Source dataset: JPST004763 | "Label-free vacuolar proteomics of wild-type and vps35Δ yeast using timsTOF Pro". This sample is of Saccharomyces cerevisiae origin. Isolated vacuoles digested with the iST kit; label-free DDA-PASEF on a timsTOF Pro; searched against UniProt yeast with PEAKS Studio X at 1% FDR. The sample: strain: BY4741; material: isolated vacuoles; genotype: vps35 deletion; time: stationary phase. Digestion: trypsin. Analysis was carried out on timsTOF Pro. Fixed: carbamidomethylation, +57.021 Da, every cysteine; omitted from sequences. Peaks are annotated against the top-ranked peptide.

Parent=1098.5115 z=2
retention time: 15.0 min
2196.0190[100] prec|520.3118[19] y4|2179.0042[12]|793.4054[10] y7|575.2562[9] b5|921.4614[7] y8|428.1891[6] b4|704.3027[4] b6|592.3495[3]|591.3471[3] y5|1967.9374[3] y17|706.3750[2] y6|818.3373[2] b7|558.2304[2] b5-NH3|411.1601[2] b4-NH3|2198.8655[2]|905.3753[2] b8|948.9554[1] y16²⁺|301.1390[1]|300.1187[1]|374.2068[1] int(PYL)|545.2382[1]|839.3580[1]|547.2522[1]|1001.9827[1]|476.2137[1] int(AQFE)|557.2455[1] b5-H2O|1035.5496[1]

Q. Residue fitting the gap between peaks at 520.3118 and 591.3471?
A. Peak-to-peak difference 71.0353; matches alanine (A), residue mass 71.0371.

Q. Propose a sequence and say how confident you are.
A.
#1 NNAQFENSEQIQSDAPYLK (confidence 0.99)

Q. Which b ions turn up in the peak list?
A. b4, b5, b6, b7 and b8.

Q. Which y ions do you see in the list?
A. y4, y5, y6, y7, y8, y16 and y17.

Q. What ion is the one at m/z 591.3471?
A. m/z 591.3471 is y5: the last 5 residues (APYLK), charge 1+.

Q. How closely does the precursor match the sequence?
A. We calculate m/z 1098.5138, so the error is -2.1 ppm.